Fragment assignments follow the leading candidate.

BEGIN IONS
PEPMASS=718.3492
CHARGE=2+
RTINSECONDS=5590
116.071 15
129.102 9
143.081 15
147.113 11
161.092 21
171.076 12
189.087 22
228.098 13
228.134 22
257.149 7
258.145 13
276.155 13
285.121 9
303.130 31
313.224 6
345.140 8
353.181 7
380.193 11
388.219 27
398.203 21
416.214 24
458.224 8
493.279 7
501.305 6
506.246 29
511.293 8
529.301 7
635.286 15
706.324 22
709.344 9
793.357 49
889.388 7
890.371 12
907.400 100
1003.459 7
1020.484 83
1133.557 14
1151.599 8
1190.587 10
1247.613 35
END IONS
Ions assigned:
147.113 → y1 +K
276.155 → y2 +E
506.246 → y4 +TE
635.286 → y5 +E
706.324 → y6 +A
793.357 → y7 +S
907.400 → y8 +N
1020.484 → y9 +L
1133.557 → y10 +L
1190.587 → y11 +G
1247.613 → y12 +G
189.087 → b2 +ST
303.130 → b4 +GG
416.214 → b5 +L
529.301 → b6 +L
129.102 → y1-H2O
258.145 → y2-H2O
889.388 → y8-H2O
890.371 → y8-NH3
1003.459 → y9-NH3
171.076 → b2-H2O
228.098 → b3-H2O
285.121 → b4-H2O
398.203 → b5-H2O
161.092 → a2
388.219 → a5
501.305 → a6
709.344 → parent-H2O²⁺
228.134 → int(LN)
Suggested sequence: STGGLLNSAETEEK 0.99
Molecular formula: C58H98N16O26
Monoisotopic mass: 1434.6838 Da
Cleavages seen: 11 of 13
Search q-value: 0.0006
Stretches of unproven order: S1-T2, T11-E12

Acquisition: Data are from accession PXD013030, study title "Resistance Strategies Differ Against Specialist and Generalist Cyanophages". Conditions of this sample: organism: Synechococcus; treatment: cyanophage infection. Enzymatic digestion was performed using trypsin. The measurements used Q Exactive as the mass spectrometer and HCD for fragmentation.